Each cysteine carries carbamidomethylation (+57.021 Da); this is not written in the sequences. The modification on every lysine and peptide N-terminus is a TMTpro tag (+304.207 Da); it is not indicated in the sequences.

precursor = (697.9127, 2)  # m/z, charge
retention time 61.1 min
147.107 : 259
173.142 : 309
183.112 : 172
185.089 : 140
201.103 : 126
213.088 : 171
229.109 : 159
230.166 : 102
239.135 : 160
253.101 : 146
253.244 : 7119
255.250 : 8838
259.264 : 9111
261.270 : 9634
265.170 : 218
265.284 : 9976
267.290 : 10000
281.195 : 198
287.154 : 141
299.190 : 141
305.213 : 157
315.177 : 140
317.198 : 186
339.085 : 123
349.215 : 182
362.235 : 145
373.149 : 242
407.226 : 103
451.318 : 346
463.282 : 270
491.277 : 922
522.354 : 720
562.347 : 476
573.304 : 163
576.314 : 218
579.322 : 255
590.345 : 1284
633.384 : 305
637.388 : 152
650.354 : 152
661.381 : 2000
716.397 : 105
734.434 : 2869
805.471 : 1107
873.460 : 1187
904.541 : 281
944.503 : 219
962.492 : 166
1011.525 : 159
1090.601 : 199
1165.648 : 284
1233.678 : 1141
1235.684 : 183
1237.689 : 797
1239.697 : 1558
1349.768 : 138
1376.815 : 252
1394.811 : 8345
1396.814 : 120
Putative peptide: GEVAPDAK
Conf.: probable, 90%
Mods: only the fixed ones
Mass error: +3.3 ppm
Share of listed intensity explained: 25%
Cleavages seen: 7 of 7
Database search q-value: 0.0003
Protein match: Galectin-1 (LGALS1, P48538)
Neutral mass: 1393.811 Da
What each peak is: intact tag at 305.213 | b1 at 362.235 | y1 at 451.318 | a2 at 463.282 | b2 at 491.277 | y2 at 522.354 | a3 at 562.347 | b3 at 590.345 | a4 at 633.384 | y3 at 637.388 | b4 at 661.381 | y4 at 734.434 | y5 at 805.471 | b6 at 873.460 | y6 at 904.541 | b7 at 944.503 | prec at 1394.811

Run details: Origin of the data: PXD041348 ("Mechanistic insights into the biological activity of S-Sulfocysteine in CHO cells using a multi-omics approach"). This one is from Cricetulus griseus. Recorded for this sample: run type: fraction series; strain: CHO-K1 GS; material: cells; extract: tryptic peptides, high pH reversed-phase fraction; fraction: fraction 2. Digest: trypsin. These spectra were measured on timsTOF Pro.